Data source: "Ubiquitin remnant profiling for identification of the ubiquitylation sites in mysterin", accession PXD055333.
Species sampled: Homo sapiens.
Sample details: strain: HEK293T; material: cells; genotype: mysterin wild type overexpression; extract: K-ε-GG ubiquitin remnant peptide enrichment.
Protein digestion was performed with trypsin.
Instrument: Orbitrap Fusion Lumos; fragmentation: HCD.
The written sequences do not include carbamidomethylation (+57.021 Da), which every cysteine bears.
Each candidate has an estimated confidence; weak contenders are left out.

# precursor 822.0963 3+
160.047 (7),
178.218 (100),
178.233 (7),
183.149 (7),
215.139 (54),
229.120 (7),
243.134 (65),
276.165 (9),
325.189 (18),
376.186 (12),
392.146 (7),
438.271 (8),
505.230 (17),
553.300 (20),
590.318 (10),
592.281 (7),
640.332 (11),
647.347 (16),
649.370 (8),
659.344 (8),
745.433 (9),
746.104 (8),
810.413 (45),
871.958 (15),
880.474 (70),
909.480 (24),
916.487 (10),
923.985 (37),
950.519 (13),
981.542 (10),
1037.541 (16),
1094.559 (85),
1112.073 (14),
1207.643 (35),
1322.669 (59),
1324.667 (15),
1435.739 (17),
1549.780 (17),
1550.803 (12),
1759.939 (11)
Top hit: LEFDLSPLNLDIGQVYK(+114.04)ETR
How sure: 0.99
Mods: a diglycine remnant of ubiquitin on K17 | Error: +1.0 ppm | Matched intensity: 72% | Bond coverage: 14 of 19 | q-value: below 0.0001 | Source protein: L-aminoadipate-semialdehyde dehydrogenase-phosphopantetheinyl transferase (AASDHPPT, Q9NRN7) | Protein positions: 198-217 | Residues the ladder does not order: L1-E2, F3-D4, P7-L8, K17-E18, T19-R20
Annotation: 215.139: a2, 229.120: internal-DL, 243.134: b2, 276.165: y2, 325.189: internal-PLN, 376.186: internal-FDL, 392.146: internal-EFD, 438.271: internal-PLNL, 505.230: b4, 553.300: internal-PLNLD, 647.347: y4, 810.413: y5, 871.958: y14-NH3^2+, 880.474: y14^2+, 909.480: y6, 923.985: y15^2+, 1037.541: y7, 1094.559: y8, 1207.643: y9, 1322.669: y10, 1435.739: y11, 1549.780: y12, 1759.939: y14